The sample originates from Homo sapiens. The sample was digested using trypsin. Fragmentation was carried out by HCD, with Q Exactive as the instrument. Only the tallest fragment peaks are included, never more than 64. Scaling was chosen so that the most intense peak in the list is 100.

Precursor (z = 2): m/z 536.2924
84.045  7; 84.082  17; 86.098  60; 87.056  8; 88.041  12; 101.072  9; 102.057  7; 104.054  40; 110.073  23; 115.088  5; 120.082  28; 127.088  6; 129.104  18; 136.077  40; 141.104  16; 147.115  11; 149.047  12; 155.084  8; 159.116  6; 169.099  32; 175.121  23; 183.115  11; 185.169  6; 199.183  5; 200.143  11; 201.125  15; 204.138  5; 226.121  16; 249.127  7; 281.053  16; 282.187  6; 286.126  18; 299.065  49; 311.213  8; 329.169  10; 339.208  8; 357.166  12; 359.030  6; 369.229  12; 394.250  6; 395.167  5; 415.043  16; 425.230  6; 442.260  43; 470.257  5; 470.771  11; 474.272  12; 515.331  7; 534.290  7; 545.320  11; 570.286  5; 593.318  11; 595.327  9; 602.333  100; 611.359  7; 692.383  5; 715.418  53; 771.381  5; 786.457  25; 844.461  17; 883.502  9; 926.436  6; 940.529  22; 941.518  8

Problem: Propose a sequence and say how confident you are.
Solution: MGPALGAGIER, probability 99%

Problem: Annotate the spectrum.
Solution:
imm E-H2O 84.045
imm L/I 86.098
imm E 102.057
imm M 104.054
internal-GP-CO 127.088
internal-PA-CO 141.104
internal-GP 155.084
internal-PA 169.099
y1 175.121
internal-GPA 226.121
b3 286.126
a4 329.169
internal-GPAL 339.208
b4 357.166
y9^2 442.260
y10^2 470.771
y4 474.272
y6 602.333
y7 715.418
y8 786.457
y9 883.502
y10 940.529

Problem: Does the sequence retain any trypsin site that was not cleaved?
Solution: Count: 0.

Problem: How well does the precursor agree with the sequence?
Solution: Calc. m/z 536.2844, error +14.9 ppm.

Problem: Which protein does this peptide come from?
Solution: Heterogeneous nuclear ribonucleoprotein M (HNRNPM, P52272), residues 596 to 606.